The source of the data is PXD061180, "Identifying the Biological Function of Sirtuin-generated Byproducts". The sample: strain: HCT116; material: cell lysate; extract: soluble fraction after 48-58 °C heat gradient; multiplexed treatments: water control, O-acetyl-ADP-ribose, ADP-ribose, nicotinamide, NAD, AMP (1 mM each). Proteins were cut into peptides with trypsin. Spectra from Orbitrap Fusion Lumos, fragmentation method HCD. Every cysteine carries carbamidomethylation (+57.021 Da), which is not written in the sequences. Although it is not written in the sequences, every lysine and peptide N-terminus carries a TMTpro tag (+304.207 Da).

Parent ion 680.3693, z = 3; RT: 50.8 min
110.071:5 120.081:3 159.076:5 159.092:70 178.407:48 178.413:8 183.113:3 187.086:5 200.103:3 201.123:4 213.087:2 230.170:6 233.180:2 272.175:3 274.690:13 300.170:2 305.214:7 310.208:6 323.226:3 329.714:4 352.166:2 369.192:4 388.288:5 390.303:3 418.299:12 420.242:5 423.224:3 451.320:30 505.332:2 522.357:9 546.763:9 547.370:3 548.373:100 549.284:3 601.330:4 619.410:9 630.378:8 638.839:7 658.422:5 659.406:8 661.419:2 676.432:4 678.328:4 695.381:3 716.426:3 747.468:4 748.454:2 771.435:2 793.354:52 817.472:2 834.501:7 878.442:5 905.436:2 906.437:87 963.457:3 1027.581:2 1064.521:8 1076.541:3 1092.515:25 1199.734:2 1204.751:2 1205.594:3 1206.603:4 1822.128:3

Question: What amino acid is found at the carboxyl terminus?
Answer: Lysine (K).

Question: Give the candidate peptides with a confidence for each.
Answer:
#1 DEEDLWISAQPK (confident, 99%)

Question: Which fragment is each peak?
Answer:
int SA: 159.076
Imm-W: 159.092
int IS-H2O: 183.113
int AQ: 200.103
int IS: 201.123
int LW-CO: 272.175
y2 2+: 274.690
int LW: 300.170
whole tag: 305.214
b1: 420.242
y1: 451.320
y2: 548.373
b2: 549.284
y3-H2O: 658.422
y3-NH3: 659.406
y3: 676.432
b3: 678.328
y4: 747.468
b4: 793.354
y5-NH3: 817.472
y5: 834.501
a5: 878.442
b5: 906.437
a6: 1064.521
b6: 1092.515
b7: 1205.594
b7 13C: 1206.603

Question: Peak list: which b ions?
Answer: b1, b2, b3, b4, b5, b6 and b7.

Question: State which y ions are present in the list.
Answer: y1, y2, y3, y4 and y5.

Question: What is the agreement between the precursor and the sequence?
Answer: By calculation the m/z is 680.3695, which means an error of -0.4 ppm.

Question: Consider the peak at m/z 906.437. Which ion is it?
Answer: The peak at m/z 906.437 comes from b5, that is, the first 5 residues (DEEDL), charge 1+.